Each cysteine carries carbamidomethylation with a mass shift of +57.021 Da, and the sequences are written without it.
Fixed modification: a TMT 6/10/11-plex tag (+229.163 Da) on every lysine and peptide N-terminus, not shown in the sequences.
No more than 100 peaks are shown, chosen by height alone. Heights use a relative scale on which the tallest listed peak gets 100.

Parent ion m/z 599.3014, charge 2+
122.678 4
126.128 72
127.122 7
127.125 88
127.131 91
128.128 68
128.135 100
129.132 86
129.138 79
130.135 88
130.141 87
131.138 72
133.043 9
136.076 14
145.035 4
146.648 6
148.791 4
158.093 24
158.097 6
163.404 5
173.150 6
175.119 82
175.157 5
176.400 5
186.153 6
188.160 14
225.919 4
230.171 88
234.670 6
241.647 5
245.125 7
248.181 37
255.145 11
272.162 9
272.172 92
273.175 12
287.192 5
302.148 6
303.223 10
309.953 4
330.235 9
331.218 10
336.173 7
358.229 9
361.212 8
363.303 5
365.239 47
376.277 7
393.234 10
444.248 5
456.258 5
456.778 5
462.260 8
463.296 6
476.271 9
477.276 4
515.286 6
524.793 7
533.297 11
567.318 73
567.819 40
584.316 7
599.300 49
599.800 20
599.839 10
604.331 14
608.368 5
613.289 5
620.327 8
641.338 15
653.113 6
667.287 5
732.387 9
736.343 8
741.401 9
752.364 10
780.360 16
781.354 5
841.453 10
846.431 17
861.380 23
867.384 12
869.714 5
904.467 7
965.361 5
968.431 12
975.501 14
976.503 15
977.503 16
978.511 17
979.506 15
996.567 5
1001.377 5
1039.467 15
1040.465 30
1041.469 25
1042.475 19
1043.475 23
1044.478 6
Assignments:
175.119  y1
736.343  y7
867.384  y8
331.218  b1
462.260  b2
533.297  b3
620.327  b4
780.360  b5
158.093  y1-17
245.125  y2-17
302.148  y3-17
444.248  b2-18
515.286  b3-18
303.223  a1
752.364  a5
599.300  p^2
133.043  imm(C(cam))
230.171  intact tag
126.128  reporter
127.122  reporter
127.125  reporter
127.131  reporter
128.128  reporter
128.135  reporter
129.132  reporter
129.138  reporter
130.135  reporter
130.141  reporter
131.138  reporter
599.800  p^2+i
Top candidate: TMASCVGSR
Reliability: 0.99
Mods: only the fixed ones; Calculated mass: 1196.5845 Da; Error: +3.2 ppm; Bonds covered: 6 of 8; Taxon: Mus musculus

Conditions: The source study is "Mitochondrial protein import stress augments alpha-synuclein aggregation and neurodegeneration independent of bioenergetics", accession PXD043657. Sample source (organism): Mus musculus. Sample conditions: material: spinal cord, Triton X-100 insoluble fraction; extract: 0.5% Triton X-100 insoluble fraction. The digesting enzyme was trypsin. Spectra from Orbitrap Fusion Lumos.